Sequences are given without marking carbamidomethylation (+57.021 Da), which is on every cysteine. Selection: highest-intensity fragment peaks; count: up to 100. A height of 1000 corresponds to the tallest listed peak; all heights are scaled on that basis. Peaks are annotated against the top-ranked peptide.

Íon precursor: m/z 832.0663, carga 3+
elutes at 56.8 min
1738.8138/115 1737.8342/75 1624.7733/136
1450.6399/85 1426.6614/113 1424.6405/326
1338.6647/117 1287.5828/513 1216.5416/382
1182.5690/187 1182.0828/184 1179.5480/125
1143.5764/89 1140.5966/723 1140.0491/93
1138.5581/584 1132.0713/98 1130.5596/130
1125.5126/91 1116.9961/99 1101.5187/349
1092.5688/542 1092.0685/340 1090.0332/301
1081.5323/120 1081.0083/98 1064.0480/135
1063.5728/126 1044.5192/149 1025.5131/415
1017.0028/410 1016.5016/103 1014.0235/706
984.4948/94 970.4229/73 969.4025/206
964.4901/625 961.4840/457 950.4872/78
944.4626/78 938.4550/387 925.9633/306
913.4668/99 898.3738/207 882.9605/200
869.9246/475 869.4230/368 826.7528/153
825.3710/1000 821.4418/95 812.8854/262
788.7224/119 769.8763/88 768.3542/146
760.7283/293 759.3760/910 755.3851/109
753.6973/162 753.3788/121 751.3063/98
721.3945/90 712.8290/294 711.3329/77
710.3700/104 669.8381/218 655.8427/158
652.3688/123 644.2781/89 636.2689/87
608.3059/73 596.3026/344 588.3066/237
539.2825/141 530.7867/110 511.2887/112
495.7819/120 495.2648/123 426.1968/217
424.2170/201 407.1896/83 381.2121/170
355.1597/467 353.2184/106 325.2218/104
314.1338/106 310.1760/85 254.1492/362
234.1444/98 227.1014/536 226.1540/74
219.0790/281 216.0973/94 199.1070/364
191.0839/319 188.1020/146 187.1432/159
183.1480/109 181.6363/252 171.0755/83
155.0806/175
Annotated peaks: 825.3710 is y8; 759.3760 is y21^3; 1138.5581 is y21^2; 1287.5828 is y12; 869.9246 is y16^2 M+1; 355.1597 is internal PEQ; 961.4840 is y18^2; 1025.5131 is y19^2; 1017.0028 is y19-NH3^2; 938.4550 is y9; 1216.5416 is y11; 869.4230 is y16^2; 1101.5187 is y10; 596.3026 is y5; 1424.6405 is y13; 191.0839 is a2; 925.9633 is y17^2; 1090.0332 is y20^2; 712.8290 is y13^2; 219.0790 is b2; 812.8854 is y15^2; 426.1968 is internal PEQA; 424.2170 is y3; 1182.0828 is y22^2; 768.3542 is y7; 539.2825 is internal PEQAL; 1624.7733 is y15; 652.3688 is internal PEQALL; 1081.5323 is y20-NH3^2; 314.1338 is internal SPE; 1016.5016 is y19-H2O^2; 644.2781 is b6; 769.8763 is b14-H2O^2; 310.1760 is y2; 407.1896 is y3-NH3; 711.3329 is y6; 1737.8342 is y16
Top hit: MSPEQALLSLHADYIGGDTANYK
Reliability: 99%
Molecular formula: C109H168N28O37S
Calculated monoisotopic mass: 2493.1846 Da
Share of listed intensity explained: 50%
Bond coverage: 19 of 22
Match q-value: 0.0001
Measured neutral mass: 2493.177 Da

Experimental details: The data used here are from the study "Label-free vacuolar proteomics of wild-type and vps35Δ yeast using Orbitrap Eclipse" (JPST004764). In terms of species, the sample is from Saccharomyces cerevisiae. The sample: strain: BY4741; material: isolated vacuoles; genotype: vps35 deletion; time: stationary phase. The sample was digested using trypsin. Acquisition details: instrument Orbitrap Eclipse, fragmentation HCD.